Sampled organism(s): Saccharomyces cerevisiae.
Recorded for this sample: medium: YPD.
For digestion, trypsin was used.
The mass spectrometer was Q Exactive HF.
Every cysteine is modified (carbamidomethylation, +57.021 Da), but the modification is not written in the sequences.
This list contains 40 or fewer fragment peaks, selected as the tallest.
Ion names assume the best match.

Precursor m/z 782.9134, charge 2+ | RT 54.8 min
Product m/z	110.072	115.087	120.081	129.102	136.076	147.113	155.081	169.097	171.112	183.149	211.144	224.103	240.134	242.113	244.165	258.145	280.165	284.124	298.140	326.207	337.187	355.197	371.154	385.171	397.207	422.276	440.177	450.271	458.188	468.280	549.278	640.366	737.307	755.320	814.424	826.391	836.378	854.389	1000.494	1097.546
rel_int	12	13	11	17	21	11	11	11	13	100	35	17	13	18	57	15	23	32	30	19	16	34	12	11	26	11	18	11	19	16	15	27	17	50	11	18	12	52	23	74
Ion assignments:
mz,ion
129.102,y1-H2O
147.113,y1
171.112,b2
224.103,internal GSP-H2O
240.134,b3-H2O
242.113,internal GSP
244.165,y2
258.145,b3
284.124,internal PGE
298.140,internal PAE
326.207,y3-NH3
337.187,b4-H2O
355.197,b4
371.154,internal PGES
385.171,internal SPAE
397.207,internal IPGE
450.271,b5-H2O
458.188,internal PGESS
468.280,b5
549.278,y11²⁺
640.366,y6
814.424,y8
1000.494,y10
1097.546,y11
Rank 1: LGSPIPGESSPAEVPK
Confidence in the match: high
Competing matches: none found
Monoisotopic mass: 1563.8144 Da; Precursor mass error: -1.4 ppm; Matched intensity: 56%; Backbone bonds with an ion: 9 of 15; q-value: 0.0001; Source protein: UBX domain-containing protein 1 (SHP1, P34223); Order not fixed by the main ion series: L1-G2, G7-E8, P11-V14